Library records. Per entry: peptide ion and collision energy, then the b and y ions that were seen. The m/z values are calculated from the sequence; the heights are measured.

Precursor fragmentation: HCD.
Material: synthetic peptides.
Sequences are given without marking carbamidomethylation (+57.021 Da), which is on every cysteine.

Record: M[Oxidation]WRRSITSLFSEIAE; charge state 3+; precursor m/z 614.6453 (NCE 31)
148.060 [39] [y(1)]
219.098 [27] [y(2)]
548.256 [1] [y(5)]
574.306 [5] [b(9)^2+]
647.840 [6] [b(10)^2+]
691.356 [7] [b(11)^2+]
755.877 [100] [b(12)^2+]
812.419 [39] [b(13)^2+]
847.938 [19] [b(14)^2+]
847.947 [19] [y(14)^2+]

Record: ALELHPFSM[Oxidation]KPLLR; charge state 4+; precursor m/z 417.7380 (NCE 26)
175.119 [15] [y(1)]
185.128 [32] [b(2)]
249.674 [23] [y(4)^2+]
288.203 [7] [y(2)]
313.721 [2] [y(5)^2+]
314.171 [3] [b(3)]
368.879 [11] [y(9)^3+]
387.239 [2] [y(6)^2+]
401.287 [6] [y(3)]
414.566 [19] [y(10)^3+]
430.755 [7] [y(7)^2+]
452.260 [11] [y(11)^3+]
495.275 [23] [y(12)^3+]
498.340 [76] [y(4)]
504.289 [9] [y(8)^2+]
532.969 [24] [y(13)^3+]
552.815 [100] [y(9)^2+]
621.345 [17] [y(10)^2+]
626.435 [3] [y(5)]
677.887 [6] [y(11)^2+]
860.502 [3] [y(7)]
1104.623 [3] [y(9)]

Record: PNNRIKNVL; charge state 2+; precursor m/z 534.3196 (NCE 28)
132.102 [2] [y(1)]
212.103 [4] [b(2)]
231.170 [6] [y(2)]
345.213 [3] [y(3)]
362.217 [9] [b(6)^2+]
419.238 [31] [b(7)^2+]
468.772 [100] [b(8)^2+]
473.308 [4] [y(4)]
482.247 [5] [b(4)]
485.793 [5] [y(8)^2+]
586.392 [1] [y(5)]
595.331 [5] [b(5)]
723.426 [23] [b(6)]
742.493 [1] [y(6)]
837.469 [10] [b(7)]
856.536 [5] [y(7)]
936.537 [1] [b(8)]
970.579 [7] [y(8)]

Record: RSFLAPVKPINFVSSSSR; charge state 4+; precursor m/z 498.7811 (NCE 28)
175.119 [3] [y(1)]
262.127 [2] [y(5)^2+]
262.151 [1] [y(2)]
288.169 [3] [b(5)^2+]
311.661 [1] [y(6)^2+]
349.183 [5] [y(3)]
391.209 [4] [b(3)]
436.215 [10] [y(4)]
473.265 [3] [y(13)^3+]
498.803 [61] [b(9)^2+]
504.293 [18] [b(4)]
523.247 [100] [y(5)]
555.345 [4] [b(10)^2+]
575.330 [32] [b(5)]
611.333 [3] [y(11)^2+]
612.367 [24] [b(11)^2+]
622.315 [9] [y(6)]
685.901 [26] [b(12)^2+]
709.394 [9] [y(13)^2+]
769.384 [2] [y(7)]
771.451 [9] [b(7)]
899.546 [2] [b(8)]
1093.564 [2] [y(10)]

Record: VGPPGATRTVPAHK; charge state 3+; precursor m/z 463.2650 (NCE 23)
147.113 [3] [y(1)]
157.097 [19] [b(2)]
254.150 [5] [b(3)]
351.203 [1] [b(4)]
452.262 [4] [y(4)]
468.767 [3] [b(10)^2+]
519.296 [6] [y(10)^2+]
567.823 [69] [y(11)^2+]
616.349 [76] [y(12)^2+]
644.860 [100] [y(13)^2+]

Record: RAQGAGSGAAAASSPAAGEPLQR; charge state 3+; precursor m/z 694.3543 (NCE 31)
175.119 [35] [y(1)]
378.691 [39] [b(9)^2+]
414.210 [50] [b(10)^2+]
449.728 [44] [b(11)^2+]
469.756 [34] [y(9)^2+]
485.247 [19] [b(12)^2+]
513.314 [32] [y(4)]
685.338 [33] [b(8)]
699.378 [44] [y(6)]
756.375 [31] [b(9)]
770.416 [34] [y(7)]
827.412 [50] [b(10)]
841.453 [17] [y(8)]
898.449 [27] [b(11)]
938.505 [100] [y(9)]
969.486 [22] [b(12)]
1025.537 [25] [y(10)]
1112.569 [21] [y(11)]
1143.550 [22] [b(14)]

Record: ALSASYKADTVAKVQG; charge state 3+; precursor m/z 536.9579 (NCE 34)
185.128 [100] [b(2)]
204.098 [37] [y(2)]
272.160 [14] [b(3)]
303.166 [26] [y(3)]
430.230 [5] [b(5)]
431.261 [32] [y(4)]
502.298 [57] [y(5)]
508.790 [16] [y(10)^2+]
590.322 [16] [y(11)^2+]
601.367 [11] [y(6)]
633.838 [21] [y(12)^2+]
669.357 [19] [y(13)^2+]
702.414 [13] [y(7)]
703.388 [5] [b(14)^2+]
712.873 [64] [y(14)^2+]
817.441 [12] [y(8)]
888.479 [27] [y(9)]
907.452 [7] [b(9)]
1016.573 [10] [y(10)]